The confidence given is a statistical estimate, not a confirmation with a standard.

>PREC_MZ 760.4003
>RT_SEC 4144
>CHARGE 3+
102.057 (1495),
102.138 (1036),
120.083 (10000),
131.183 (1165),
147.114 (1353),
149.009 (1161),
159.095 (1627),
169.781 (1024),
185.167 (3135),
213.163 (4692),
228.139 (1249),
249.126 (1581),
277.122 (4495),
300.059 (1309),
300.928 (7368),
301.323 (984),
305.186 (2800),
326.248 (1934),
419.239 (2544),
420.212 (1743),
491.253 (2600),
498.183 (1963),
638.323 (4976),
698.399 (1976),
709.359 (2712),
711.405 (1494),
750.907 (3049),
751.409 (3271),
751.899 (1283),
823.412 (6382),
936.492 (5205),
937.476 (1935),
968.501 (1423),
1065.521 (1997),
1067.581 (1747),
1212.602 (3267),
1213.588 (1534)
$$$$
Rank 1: LVIWNGPMGVFELNAFADGTK
Conf.: secure, 99%
PTMs: none
Elemental formula: C106H159N25O29S
Monoisotopic mass: 2278.1456 Da
Intensity explained: 67%
Bond coverage: 13 of 20
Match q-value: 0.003
Source protein: Phosphoglycerate kinase (pgk, A0A1D2KJJ8)
Residues: 312-332
Species: Brochothrix thermosphacta
Order not fixed by the main ion series: L1-V2, W4-G9, G19-T20
Peaks accounted for:
147.114 → y1
305.186 → y3
420.212 → y4
491.253 → y5
638.323 → y6
709.359 → y7
823.412 → y8
936.492 → y9
1065.521 → y10
1212.602 → y11
213.163 → b2
326.248 → b3
968.501 → b9
1067.581 → b10
185.167 → a2
228.139 → internal-LN
249.126 → internal-FE-CO
277.122 → internal-FE
102.057 → imm. E
120.083 → imm. F
159.095 → imm. W

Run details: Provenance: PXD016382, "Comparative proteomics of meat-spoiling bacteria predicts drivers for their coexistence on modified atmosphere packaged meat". Conditions of this sample: material: bacterial cells; medium: meat simulation medium; time: exponential growth phase. The digest was prepared with trypsin. Measured on Q Exactive HF-X (HCD).